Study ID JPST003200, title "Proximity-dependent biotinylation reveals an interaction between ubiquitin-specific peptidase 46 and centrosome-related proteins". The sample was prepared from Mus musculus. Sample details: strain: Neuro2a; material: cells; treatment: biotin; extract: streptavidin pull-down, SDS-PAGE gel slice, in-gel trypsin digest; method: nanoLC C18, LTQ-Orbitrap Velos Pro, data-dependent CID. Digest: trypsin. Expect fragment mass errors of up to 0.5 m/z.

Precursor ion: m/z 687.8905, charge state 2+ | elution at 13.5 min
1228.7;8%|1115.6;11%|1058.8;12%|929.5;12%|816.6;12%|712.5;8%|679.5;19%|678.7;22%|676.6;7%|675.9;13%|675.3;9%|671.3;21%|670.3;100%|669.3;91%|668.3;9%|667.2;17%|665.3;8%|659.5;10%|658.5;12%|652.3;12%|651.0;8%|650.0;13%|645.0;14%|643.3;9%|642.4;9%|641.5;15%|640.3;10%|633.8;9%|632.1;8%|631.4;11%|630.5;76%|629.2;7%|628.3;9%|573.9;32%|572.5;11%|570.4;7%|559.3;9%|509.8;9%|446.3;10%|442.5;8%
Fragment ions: b6 = 669.3, y11^2+ = 630.5, b8 = 929.5, b7 = 816.6, b10 = 1115.6, y4 = 446.3, y5 = 559.3, b11 = 1228.7, b5 = 570.4
Hits:
  DRGQLVFLEGLK (very high, 99%)
Elemental formula: C62H103N17O18
Precursor mass error: -0.2 ppm
Cleavages seen: 7 of 11
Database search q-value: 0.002
Protein's organism: Mus musculus